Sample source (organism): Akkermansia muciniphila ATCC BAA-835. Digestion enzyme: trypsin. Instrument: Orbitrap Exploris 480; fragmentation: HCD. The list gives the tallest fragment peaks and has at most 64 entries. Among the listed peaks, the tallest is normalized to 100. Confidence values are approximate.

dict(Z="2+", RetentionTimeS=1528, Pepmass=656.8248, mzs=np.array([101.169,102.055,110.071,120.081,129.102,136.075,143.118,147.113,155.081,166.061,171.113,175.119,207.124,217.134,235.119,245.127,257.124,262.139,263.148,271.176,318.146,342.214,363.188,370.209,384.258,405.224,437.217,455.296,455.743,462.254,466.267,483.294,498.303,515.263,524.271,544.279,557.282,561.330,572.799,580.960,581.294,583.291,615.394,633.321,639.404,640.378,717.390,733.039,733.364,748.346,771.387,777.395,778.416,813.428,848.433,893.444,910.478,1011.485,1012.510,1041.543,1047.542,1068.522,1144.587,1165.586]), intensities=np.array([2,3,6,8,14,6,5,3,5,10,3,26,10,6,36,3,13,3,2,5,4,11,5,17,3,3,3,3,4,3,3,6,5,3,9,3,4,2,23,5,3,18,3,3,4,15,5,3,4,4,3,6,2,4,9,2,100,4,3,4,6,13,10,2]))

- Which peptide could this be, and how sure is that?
  FPGYATDVVTDK
Estimated confidence: confident

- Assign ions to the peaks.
  * 120.08 = immonium F
* 129.10 = y1-H2O
* 136.08 = immonium Y
* 147.11 = y1
* 217.13 = a2
* 245.13 = b2
* 262.14 = y2
* 363.19 = y3
* 462.25 = y4
* 561.33 = y5
* 583.29 = y11++
* 777.40 = y7
* 848.43 = y8
* 1011.49 = y9
* 1068.52 = y10
* 1165.59 = y11